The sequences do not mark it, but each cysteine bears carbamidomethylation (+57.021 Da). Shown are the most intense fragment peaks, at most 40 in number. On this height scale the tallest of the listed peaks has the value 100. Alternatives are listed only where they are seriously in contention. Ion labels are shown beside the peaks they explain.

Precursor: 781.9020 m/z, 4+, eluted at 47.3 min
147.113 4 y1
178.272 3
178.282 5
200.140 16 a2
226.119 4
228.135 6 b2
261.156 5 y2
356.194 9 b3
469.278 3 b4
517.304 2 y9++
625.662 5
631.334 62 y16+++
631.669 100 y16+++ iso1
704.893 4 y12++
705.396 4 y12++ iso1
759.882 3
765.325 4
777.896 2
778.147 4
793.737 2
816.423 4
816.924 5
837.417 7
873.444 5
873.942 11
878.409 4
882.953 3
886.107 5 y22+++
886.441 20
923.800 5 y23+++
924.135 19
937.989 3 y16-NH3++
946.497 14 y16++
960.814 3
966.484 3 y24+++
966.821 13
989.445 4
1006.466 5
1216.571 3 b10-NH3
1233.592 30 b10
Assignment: NLQLFMENKDPRDDLFDRLTTTSLNK [very likely]
Modified residues: none
Chemical formula: C135H218N38O45S
Precursor mass error: +4.2 ppm
Explained intensity: 67%
Backbone bonds with an ion: 8 of 25
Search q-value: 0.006
Measured neutral mass: 3123.579 Da
Order not fixed by the main ion series: N1-L2, F5-D10, P11-D14, L15-D17, R18-L24

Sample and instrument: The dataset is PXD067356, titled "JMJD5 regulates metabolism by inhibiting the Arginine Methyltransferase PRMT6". Species listed for the study: Homo sapiens and Mus musculus. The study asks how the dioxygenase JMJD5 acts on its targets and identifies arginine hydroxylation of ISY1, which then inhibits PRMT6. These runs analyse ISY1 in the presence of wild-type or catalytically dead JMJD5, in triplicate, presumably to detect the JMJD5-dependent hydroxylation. Experimental condition: genotype: JMJD5 wild type. Proteins were digested with trypsin. Data were collected with HCD fragmentation on Orbitrap Fusion Lumos.